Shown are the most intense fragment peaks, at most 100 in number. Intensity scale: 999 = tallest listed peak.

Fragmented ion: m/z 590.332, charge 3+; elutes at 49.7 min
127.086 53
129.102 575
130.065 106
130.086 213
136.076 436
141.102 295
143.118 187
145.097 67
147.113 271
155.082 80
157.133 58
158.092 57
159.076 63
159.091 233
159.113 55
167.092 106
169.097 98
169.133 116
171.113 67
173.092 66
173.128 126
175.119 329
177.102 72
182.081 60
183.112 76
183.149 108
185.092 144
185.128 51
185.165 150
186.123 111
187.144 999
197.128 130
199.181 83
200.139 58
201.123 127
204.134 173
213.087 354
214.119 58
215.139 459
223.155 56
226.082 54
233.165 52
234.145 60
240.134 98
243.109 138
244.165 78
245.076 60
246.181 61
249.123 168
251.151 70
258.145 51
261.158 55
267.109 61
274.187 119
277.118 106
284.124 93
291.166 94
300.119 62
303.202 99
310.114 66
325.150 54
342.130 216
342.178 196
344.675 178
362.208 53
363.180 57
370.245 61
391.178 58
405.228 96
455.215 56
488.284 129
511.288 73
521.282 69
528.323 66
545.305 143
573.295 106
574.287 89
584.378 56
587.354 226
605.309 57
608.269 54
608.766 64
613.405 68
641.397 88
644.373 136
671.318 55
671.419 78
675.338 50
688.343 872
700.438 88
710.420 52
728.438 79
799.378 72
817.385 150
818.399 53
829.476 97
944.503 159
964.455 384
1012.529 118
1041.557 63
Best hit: (cam)-KALTGLSPDEIVNQVK, probability 0.35
Peak labels:
m/z 129.102: y1-H2O
m/z 130.086: y1-NH3
m/z 147.113: y1
m/z 186.123: b1
m/z 240.134: b2-NH3
m/z 246.181: y2
m/z 370.245: b3
m/z 488.284: y4
m/z 511.288: b5-NH3
m/z 521.282: y9++
m/z 587.354: y5
m/z 613.405: a6
m/z 641.397: b6
m/z 700.438: y6
m/z 710.420: b7-H2O
m/z 728.438: b7
m/z 829.476: y7
m/z 944.503: y8
m/z 1041.557: y9

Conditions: Organism: Escherichia coli. Proteins were cut into peptides with trypsin. Fragmentation: HCD; instrument: Q Exactive.